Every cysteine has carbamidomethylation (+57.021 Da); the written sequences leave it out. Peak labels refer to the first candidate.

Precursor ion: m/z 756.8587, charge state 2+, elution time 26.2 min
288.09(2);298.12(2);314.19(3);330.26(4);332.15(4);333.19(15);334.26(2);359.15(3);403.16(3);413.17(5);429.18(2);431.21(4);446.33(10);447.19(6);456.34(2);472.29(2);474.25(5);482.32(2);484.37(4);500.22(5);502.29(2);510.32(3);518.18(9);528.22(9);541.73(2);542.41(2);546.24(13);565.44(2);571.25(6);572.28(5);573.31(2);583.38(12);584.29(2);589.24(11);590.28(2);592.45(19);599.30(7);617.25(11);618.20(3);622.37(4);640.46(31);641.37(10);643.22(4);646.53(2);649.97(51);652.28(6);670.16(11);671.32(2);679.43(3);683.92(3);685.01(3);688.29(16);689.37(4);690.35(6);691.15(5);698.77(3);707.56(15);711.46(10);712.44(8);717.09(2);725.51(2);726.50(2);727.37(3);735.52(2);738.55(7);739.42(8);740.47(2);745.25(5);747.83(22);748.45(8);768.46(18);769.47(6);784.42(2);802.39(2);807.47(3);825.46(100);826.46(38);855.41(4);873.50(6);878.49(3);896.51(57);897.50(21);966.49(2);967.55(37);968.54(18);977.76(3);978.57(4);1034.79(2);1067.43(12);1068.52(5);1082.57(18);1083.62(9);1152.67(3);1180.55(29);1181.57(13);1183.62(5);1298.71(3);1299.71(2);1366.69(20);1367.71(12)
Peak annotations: b3 at 330.26, y2 at 333.19, a4 at 403.16, b4-H2O at 413.17, b4 at 431.21, y3 at 446.33, a5 at 518.18, b5-H2O at 528.22, b5 at 546.24, y4-H2O at 565.44, y4 at 583.38, y4 13C at 584.29, a6 at 589.24, y12 2+ at 592.45, b6-H2O at 599.30, b6 at 617.25, b6 13C at 618.20, y5-H2O at 622.37, y5 at 640.46, y5 13C at 641.37, y13 2+ at 649.97, b7 at 688.29, b7 13C at 689.37, y14 2+ at 707.56, y6 at 711.46, b8-H2O at 727.37, b8 at 745.25, prec-H2O 2+ at 747.83, y7 at 768.46, y7 13C at 769.47, b9-H2O at 784.42, b9 at 802.39, y8-H2O at 807.47, y8 at 825.46, y8 13C at 826.46, b10-H2O at 855.41, b10 at 873.50, y9-H2O at 878.49, y9 at 896.51, y9 13C at 897.50, y10 at 967.55, y10 13C at 968.54, b12 at 1067.43, b12 13C at 1068.52, y11 at 1082.57, y11 13C at 1083.62, b13 at 1180.55, b13 13C at 1181.57, y12 at 1183.62, y13 at 1298.71, y13 13C at 1299.71, b14 at 1366.69, b14 13C at 1367.71
Sequence: VDDTDAAGGAGHLWK 0.99
Mods: none | Chemical formula: C65H97N19O23 | Precursor error: +1.6 ppm | Backbone bonds with an ion: 14 of 14 | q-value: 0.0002 | Observed mass: 1511.703 Da

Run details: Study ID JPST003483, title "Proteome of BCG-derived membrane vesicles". Material from Mycobacterium tuberculosis variant bovis BCG was analysed. The proteomes of membrane vesicles (extracellular vesicles) from Mycobacterium bovis BCG were compared between two culture conditions: static culture in Sauton's medium, used for vaccine production, and planktonic culture in Mueller-Hinton II broth. Two samples came from each condition. Sample details: strain: BCG; material: membrane vesicles; extract: SDS-PAGE in-gel tryptic digest. Proteins were cut into peptides with trypsin. The experiment used LTQ Orbitrap Velos Pro as its mass spectrometer. Fragment tolerance: 0.5 m/z.